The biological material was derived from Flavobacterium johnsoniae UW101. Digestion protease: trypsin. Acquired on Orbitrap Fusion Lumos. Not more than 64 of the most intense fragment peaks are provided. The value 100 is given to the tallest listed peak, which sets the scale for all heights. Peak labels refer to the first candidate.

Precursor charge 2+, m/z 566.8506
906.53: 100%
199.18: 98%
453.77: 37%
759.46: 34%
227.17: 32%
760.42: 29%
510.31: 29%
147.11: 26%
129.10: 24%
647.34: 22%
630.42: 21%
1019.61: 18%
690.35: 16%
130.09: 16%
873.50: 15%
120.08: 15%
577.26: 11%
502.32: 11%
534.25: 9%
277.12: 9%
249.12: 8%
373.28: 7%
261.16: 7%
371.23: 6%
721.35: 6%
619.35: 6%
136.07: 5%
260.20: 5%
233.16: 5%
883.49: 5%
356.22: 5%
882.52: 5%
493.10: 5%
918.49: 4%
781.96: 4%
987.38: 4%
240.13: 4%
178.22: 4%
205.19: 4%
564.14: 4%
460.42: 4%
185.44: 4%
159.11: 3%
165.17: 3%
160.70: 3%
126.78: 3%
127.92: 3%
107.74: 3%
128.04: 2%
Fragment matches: y1 +K 147.11; y2 +I 260.20; y3 +I 373.28; y4 +E 502.32; y5 +K 630.42; y6 +E 759.46; y7 +F 906.53; y7(2+) 453.77; y8 +L 1019.61; y8(2+) 510.31; b2 +LL 227.17; b6 760.42; b7 +I 873.50; y1-18 129.10; y1-17 130.09; y6-18(2+) 371.23; a2 199.18; internal LF-28 233.16; internal FE-28 249.12; internal LF 261.16; internal FE 277.12; internal EII 356.22; internal FEKE 534.25; F immonium 120.08
Peptide call: LLFEKEIIK (high, 99%)
Molecular formula: C55H93N11O14; Error: -3.3 ppm; Protein: Metallophosphoesterase (Fjoh_4929, A5FA43); Protein positions: 380-388; Species: Flavobacterium johnsoniae; Stretches of unproven order: none